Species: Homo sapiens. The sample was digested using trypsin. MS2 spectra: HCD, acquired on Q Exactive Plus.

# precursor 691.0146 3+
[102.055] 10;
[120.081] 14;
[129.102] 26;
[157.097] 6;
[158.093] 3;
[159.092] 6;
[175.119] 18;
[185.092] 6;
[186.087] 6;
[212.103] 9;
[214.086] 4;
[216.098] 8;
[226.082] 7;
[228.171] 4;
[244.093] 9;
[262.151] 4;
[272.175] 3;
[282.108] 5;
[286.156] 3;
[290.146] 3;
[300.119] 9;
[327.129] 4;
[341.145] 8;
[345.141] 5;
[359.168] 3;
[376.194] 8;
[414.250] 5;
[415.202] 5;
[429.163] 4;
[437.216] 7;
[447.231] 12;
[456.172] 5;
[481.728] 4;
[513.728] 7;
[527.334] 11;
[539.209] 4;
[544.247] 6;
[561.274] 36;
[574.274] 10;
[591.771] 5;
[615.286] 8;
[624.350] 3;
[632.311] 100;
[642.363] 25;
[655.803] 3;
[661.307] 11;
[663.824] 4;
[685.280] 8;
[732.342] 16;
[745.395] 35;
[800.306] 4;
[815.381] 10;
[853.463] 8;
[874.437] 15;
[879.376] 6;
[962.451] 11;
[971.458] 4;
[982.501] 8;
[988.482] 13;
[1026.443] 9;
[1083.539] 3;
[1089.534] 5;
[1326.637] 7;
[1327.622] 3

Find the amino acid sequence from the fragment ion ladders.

For precursor m/z 691.0146 and charge 3+: neutral mass 2070.022 Da.

y series, C-terminal residue first, counted from water plus a proton (19.018):
y1 175.119: +156.101 = R
y2 262.151: +87.032 = S
y3 376.194: +114.043 = N
y4 447.231: +71.037 = A
y5 561.274: +114.043 = N
y6 632.311: +71.037 = A
y7 745.395: +113.084 = L/I
y8 874.437: +129.042 = E
y9 988.482: +114.045 = N
y10 1089.534: +101.052 = T
Last y ion to whole peptide (MH+): 981.50 = a stretch that the mass alone does not identify

b fragments, read from the N-terminus, starting with one proton (1.007):
b2 228.171: +227.164 = a gap, perhaps K + V
b3 414.250: +186.079 = W
b4 527.334: +113.084 = L/I
b5 642.363: +115.029 = D
b7 853.463: +211.100 = a gap, perhaps N + P
b8 982.501: +129.038 = E
b9 1083.539: +101.038 = T
b11 1326.637: +243.098 = a gap, perhaps D + Q, or E + N, or G + W

Combined: [gap 227.164]WLD[gap 211.100]ETNELANANSR. These steps give only the mass of each gap. Any L could be I.

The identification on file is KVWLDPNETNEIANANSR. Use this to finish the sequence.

227.164 = KV (calculated 227.163)
211.100 = PN (calculated 211.096)
The whole peptide comes to 2070.013 Da, against 2070.022 measured.

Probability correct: 0.99
Fragment ions: 632.311 -> y6, 561.274 -> y5, 745.395 -> y7, 642.363 -> b5, 175.119 -> y1, 874.437 -> y8, 988.482 -> y9, 447.231 -> y4, 527.334 -> b4, 102.055 -> imm. E, 244.093 -> NE internal, 212.103 -> PN internal, 341.145 -> PNE internal, 982.501 -> b8, 685.280 -> PNETNE internal, 376.194 -> y3, 615.286 -> y6-NH3, 853.463 -> b7, 216.098 -> TN internal, 226.082 -> NE-H2O internal, 1326.637 -> b11, 159.092 -> imm. W, 186.087 -> AN internal, 544.247 -> y5-NH3, 456.172 -> DPNE internal, 345.141 -> NET internal, 1089.534 -> y10, 414.250 -> b3, 262.151 -> y2, 663.824 -> b11++, 228.171 -> b2, 971.458 -> y9-NH3, 327.129 -> DPN internal, 359.168 -> y3-NH3, 1083.539 -> b9, 286.156 -> VW internal, 158.093 -> y1-NH3, 624.350 -> b5-H2O